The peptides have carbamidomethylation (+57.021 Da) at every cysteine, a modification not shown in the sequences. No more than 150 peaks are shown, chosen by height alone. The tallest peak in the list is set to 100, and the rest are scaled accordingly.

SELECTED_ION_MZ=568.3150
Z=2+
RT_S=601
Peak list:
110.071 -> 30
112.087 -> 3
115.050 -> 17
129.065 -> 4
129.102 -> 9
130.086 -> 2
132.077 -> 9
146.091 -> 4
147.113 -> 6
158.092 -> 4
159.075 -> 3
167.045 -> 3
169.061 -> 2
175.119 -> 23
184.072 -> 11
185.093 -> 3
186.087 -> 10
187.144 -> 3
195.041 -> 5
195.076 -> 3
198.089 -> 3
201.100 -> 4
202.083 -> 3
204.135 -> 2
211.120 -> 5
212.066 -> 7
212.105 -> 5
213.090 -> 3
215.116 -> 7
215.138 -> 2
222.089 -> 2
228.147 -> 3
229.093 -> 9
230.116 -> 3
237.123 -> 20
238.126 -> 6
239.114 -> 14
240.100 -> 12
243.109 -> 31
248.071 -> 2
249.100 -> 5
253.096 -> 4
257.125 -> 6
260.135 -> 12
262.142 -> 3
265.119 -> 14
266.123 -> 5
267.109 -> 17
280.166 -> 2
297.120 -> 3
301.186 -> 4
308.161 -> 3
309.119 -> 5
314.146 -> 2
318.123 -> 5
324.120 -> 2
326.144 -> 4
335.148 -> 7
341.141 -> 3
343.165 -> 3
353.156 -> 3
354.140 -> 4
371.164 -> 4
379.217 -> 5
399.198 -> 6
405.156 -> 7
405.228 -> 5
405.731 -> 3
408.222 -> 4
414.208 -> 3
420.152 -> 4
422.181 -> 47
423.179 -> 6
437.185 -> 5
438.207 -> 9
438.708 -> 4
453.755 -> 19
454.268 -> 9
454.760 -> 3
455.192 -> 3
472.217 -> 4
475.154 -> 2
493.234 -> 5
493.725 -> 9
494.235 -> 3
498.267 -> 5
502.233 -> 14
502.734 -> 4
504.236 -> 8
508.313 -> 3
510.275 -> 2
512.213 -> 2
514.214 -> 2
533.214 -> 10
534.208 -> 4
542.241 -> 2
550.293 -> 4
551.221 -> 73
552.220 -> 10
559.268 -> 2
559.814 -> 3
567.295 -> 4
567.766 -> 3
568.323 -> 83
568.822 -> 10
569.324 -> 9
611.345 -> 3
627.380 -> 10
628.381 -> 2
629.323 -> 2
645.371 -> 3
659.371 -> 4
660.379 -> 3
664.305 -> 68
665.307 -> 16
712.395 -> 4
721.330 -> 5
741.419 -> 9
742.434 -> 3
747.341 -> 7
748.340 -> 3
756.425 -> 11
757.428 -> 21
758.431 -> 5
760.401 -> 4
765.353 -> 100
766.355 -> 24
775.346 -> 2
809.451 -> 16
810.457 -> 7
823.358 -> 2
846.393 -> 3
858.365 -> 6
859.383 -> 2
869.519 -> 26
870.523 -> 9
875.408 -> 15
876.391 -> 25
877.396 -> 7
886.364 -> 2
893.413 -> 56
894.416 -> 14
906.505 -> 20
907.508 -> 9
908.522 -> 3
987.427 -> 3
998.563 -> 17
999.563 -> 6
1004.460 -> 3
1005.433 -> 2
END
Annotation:
y1 +R: 175.119
y5: 627.380
y6 +N: 741.419
y7 +K: 869.519
y8 +E: 998.563
b2 +HE: 267.109
y1-NH3: 158.092
b2-H2O: 249.100
a2: 239.114
imm. H: 110.071
imm. R-NH3: 112.087
y5 13C: 628.381
y7 13C: 870.523
y8 13C: 999.563
Peptide call: HEKNPELLR, 90%
PTMs: none
Chemical formula: C49H82N16O15
Calculated monoisotopic mass: 1134.6146 Da
Precursor mass error: +0.8 ppm
Explained intensity: 12%
Cleavages seen: 5 of 8
Taxon: Bos taurus
Precursor neutral mass: 1134.615 Da
Residues the ladder does not order: P5-L8
Probable co-eluting peptide: GGQQTLESCR, charge 2, m/z 568.26; its peaks: b2 115.050, b3 243.109, y2 335.148, b4 371.164, y3 422.181, b5 472.217, y4 551.221, y5 664.305, y6 765.353, y7 893.413

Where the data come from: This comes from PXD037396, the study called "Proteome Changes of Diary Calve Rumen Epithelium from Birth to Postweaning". The material is from Bos taurus. Conditions of this sample: strain: Holstein; material: rumen epithelium. The proteins were cleaved with trypsin. Data were collected with HCD fragmentation on Q Exactive HF.